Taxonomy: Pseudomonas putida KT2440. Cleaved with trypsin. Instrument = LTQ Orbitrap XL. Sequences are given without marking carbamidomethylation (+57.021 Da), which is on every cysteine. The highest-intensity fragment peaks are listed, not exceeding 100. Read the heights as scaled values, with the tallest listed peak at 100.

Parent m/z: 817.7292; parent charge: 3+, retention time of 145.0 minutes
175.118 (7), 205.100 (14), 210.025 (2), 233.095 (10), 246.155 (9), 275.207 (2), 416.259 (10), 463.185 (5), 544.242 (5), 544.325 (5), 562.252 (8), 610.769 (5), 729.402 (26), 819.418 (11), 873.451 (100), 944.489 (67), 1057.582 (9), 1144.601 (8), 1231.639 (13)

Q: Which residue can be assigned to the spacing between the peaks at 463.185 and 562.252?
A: The distance between the peaks is 99.067, which fits the residue mass of valine (V), 99.068.

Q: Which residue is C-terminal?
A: Arginine, symbol R.

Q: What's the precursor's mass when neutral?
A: The m/z less the proton mass (1.00728), all multiplied by 3, is 2450.166 Da.

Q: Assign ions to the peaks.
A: y1 175.118 | a2 205.100 | b2 233.095 | y2 246.155 | y4 416.259 | b4 463.185 | b5-H2O 544.242 | y5 544.325 | b5 562.252 | y7 729.402 | y9 873.451 | y10 944.489 | y11 1057.582 | y12 1144.601 | y13 1231.639

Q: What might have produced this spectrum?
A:
  TMTEVTTAADQASSLAGSGQQGLAR [99%]